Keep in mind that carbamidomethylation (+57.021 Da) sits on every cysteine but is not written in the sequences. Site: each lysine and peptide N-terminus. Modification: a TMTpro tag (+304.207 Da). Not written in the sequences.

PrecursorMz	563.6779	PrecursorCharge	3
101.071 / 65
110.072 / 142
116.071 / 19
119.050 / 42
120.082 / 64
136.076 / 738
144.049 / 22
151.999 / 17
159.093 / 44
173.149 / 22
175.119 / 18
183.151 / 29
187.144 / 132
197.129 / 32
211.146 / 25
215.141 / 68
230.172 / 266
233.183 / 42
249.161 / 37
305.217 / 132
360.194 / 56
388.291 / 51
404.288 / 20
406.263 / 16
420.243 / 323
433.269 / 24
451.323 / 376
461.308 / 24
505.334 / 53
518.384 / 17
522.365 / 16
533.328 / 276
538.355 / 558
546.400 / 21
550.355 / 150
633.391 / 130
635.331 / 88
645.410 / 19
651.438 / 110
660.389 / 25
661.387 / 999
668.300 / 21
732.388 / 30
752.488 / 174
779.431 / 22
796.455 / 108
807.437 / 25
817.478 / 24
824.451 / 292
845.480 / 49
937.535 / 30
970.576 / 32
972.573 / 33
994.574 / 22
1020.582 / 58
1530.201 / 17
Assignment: DLQYITISK - 0.99
Calculated monoisotopic mass: 1688.0006 Da
Precursor error: +6.7 ppm
Cleavages seen: 8 of 8
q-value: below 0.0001
Protein match: Afadin (Afdn, Q9QZQ1)
Protein positions: 1492-1500
Organism: Mus musculus
Marked peaks:
101.071 / 65 Imm-Q
110.072 / 142 n/a
116.071 / 19 n/a
119.050 / 42 n/a
120.082 / 64 n/a
136.076 / 738 Imm-Y
144.049 / 22 n/a
151.999 / 17 n/a
159.093 / 44 n/a
173.149 / 22 n/a
175.119 / 18 n/a
183.151 / 29 n/a
187.144 / 132 internal-IT-CO
197.129 / 32 internal-IT-H2O
211.146 / 25 n/a
215.141 / 68 internal-IT
230.172 / 266 n/a
233.183 / 42 n/a
249.161 / 37 n/a
305.217 / 132 intact tag
360.194 / 56 n/a
388.291 / 51 n/a
404.288 / 20 n/a
406.263 / 16 n/a
420.243 / 323 b1
433.269 / 24 n/a
451.323 / 376 y1
461.308 / 24 n/a
505.334 / 53 a2
518.384 / 17 n/a
522.365 / 16 n/a
533.328 / 276 b2
538.355 / 558 y2
546.400 / 21 n/a
550.355 / 150 n/a
633.391 / 130 a3
635.331 / 88 n/a
645.410 / 19 n/a
651.438 / 110 y3
660.389 / 25 n/a
661.387 / 999 b3
668.300 / 21 n/a
732.388 / 30 n/a
752.488 / 174 y4
779.431 / 22 n/a
796.455 / 108 a4
807.437 / 25 n/a
817.478 / 24 n/a
824.451 / 292 b4
845.480 / 49 n/a
937.535 / 30 b5
970.576 / 32 n/a
972.573 / 33 n/a
994.574 / 22 n/a
1020.582 / 58 b6-H2O
1530.201 / 17 n/a

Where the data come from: This one is from Mus musculus. The sample: material: medial prefrontal cortex. The proteins underwent trypsin digestion. The data come from Orbitrap Fusion Lumos.